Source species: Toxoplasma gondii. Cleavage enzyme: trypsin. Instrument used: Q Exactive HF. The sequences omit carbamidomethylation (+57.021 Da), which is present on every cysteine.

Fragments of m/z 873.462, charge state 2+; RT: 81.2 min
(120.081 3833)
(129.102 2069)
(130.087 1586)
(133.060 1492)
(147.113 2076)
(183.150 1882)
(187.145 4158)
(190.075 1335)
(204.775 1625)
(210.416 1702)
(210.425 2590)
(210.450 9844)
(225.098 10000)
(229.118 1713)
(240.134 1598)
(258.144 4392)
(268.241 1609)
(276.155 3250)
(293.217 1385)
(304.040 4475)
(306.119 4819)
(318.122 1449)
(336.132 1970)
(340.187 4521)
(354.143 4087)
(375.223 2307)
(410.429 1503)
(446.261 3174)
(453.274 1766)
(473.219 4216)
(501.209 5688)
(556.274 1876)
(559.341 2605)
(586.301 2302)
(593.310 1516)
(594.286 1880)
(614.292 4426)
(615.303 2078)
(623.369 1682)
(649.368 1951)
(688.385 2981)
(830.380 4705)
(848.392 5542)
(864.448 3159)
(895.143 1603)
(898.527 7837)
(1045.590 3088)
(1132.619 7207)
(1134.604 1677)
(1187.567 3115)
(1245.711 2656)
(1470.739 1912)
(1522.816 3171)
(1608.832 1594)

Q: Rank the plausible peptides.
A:
* HSEFISFPIELAVEK [0.99]

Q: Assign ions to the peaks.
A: 120.081 (imm F); 129.102 (y1-H2O); 130.087 (y1-NH3); 147.113 (y1); 225.098 (b2); 229.118 (int(VE)); 258.144 (y2-H2O); 276.155 (y2); 336.132 (b3-H2O); 340.187 (int(PIE)); 354.143 (b3); 375.223 (y3); 446.261 (y4); 473.219 (b8++); 501.209 (b4); 559.341 (y5); 586.301 (a5); 594.286 (b10++); 614.292 (b5); 688.385 (y6); 830.380 (b7-H2O); 848.392 (b7); 864.448 (precursor-H2O++); 898.527 (y8); 1045.590 (y9); 1132.619 (y10); 1187.567 (b10); 1245.711 (y11); 1470.739 (b13); 1608.832 (y14)

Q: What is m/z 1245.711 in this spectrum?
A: m/z: 1245.711 | Ion: y11 | Description: the last 11 residues (ISFPIELAVEK), charge 1+

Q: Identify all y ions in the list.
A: y1, y2, y3, y4, y5, y6, y8, y9, y10, y11 and y14.

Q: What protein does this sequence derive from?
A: Heat shock protein HSP90 (HSP90, A0A125YVB7), residues 199 to 213.